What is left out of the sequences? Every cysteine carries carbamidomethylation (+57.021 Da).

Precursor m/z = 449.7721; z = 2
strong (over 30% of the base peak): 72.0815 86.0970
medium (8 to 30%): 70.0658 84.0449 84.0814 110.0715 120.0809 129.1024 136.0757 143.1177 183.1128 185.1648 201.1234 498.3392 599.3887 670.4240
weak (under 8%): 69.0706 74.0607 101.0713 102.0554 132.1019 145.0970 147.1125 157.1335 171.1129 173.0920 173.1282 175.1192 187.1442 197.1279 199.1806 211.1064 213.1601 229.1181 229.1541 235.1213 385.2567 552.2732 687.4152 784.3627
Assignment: EVATIRPL
How sure: 99%
Alternatives: none close
Modified residues: none | Formula: C40H71N11O12 | Theoretical neutral mass: 897.5284 Da | Precursor error: +1.4 ppm | Cleavages seen: 6 of 7 | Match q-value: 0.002 | Observed mass: 897.530 Da | Termini: one end was not made by the enzyme | Order not shown by the fragments: E1-V2
Ions assigned: {"132.1019": "y1", "229.1541": "y2", "385.2567": "y3", "498.3392": "y4", "599.3887": "y5", "670.4240": "y6", "229.1181": "b2", "211.1064": "b2-H2O", "102.0554": "a1", "201.1234": "a2", "143.1177": "int VA-CO", "145.0970": "int AT-CO", "171.1129": "int VA", "173.0920": "int AT", "70.0658": "immonium P", "72.0815": "immonium V", "74.0607": "immonium T", "84.0449": "immonium E-H2O", "86.0970": "immonium L/I"}

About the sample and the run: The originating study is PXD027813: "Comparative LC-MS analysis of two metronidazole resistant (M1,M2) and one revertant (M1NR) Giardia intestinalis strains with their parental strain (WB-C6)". Sample source (organism): Giardia lamblia ATCC 50803. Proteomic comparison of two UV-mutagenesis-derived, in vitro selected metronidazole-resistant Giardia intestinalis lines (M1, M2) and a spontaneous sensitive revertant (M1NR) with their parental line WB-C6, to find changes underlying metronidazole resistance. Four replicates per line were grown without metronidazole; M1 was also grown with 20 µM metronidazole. Sample conditions: material: trophozoite cells; medium: TYI-S-33; strain: WB-C6; genotype: parental, metronidazole sensitive. The enzyme used for digestion was trypsin. Tandem mass spectra were obtained on Q Exactive Plus by means of HCD fragmentation.